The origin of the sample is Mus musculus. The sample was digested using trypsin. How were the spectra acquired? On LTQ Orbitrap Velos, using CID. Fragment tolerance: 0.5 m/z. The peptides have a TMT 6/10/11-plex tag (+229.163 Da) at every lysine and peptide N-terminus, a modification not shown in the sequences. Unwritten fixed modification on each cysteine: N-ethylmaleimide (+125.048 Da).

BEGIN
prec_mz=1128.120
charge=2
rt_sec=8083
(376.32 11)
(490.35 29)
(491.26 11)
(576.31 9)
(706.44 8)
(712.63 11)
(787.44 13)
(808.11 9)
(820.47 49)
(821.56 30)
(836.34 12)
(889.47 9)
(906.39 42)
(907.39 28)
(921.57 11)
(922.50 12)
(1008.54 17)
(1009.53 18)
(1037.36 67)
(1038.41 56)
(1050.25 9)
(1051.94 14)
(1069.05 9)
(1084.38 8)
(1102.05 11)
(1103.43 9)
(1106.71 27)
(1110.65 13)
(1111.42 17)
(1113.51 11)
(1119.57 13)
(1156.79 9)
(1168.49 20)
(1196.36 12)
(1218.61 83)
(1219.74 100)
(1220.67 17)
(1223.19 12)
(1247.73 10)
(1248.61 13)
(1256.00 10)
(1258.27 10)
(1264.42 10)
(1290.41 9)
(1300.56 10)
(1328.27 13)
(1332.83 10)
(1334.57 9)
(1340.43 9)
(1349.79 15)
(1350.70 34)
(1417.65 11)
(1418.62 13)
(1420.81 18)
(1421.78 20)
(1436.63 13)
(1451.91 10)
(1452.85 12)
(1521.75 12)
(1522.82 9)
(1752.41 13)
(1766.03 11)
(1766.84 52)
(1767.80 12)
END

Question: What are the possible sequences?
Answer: MEPFTAMPLSTPFSLK [high, 99%]

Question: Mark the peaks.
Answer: y1 = 376.32; b2 = 490.35; b2 isotope = 491.26; y3 = 576.31; y4-17 or a4 = 706.44; y5 = 820.47; y5 isotope = 821.56; b6 = 906.39; b6 isotope = 907.39; y6 = 921.57; y7 = 1008.54; a7 = 1009.53; b7 = 1037.36; b7 isotope = 1038.41; y9 = 1218.61; b9 = 1247.73; b10 = 1334.57; y10 = 1349.79; b11-18 = 1417.65; y11 = 1420.81; y11 isotope = 1421.78; y12 = 1521.75; y12 isotope = 1522.82; y14 = 1766.03; b14 = 1766.84; b14 isotope = 1767.80

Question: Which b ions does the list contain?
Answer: b2, b6, b7, b9, b10 and b14.

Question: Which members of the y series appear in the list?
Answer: y1, y3, y5, y6, y7, y9, y10, y11, y12 and y14.

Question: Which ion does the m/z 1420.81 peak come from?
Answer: What appears at m/z 1420.81 is y11, namely the last 11 residues (AMPLSTPFSLK), charge 1+.